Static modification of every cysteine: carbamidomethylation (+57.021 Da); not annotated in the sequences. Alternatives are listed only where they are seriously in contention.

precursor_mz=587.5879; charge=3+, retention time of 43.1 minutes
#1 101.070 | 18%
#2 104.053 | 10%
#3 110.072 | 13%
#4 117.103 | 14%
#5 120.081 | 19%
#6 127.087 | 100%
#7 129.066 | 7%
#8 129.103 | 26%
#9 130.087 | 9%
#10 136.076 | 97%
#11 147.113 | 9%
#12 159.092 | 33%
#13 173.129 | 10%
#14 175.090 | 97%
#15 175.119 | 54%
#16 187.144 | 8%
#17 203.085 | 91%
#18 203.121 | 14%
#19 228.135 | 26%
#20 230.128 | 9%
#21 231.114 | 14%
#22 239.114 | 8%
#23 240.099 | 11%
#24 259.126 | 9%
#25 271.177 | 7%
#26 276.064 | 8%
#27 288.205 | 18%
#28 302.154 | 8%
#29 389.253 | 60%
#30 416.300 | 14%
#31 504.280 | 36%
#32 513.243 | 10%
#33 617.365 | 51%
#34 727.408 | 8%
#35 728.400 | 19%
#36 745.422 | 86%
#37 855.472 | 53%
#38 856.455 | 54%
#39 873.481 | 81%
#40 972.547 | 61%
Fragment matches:
147.11 → y1
416.30 → y3
129.10 → y1-H2O
130.09 → y1-NH3
136.08 → immonium Y
Peptide candidates:
1) YCDCYAYYADLRK - 60%
2) anything else - 40%
Observed mass: 1759.742 Da

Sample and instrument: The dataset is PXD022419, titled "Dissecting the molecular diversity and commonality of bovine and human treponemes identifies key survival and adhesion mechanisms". Experimental condition: material: cell pellet. Proteolytic enzyme: trypsin. Instrument used: Q Exactive.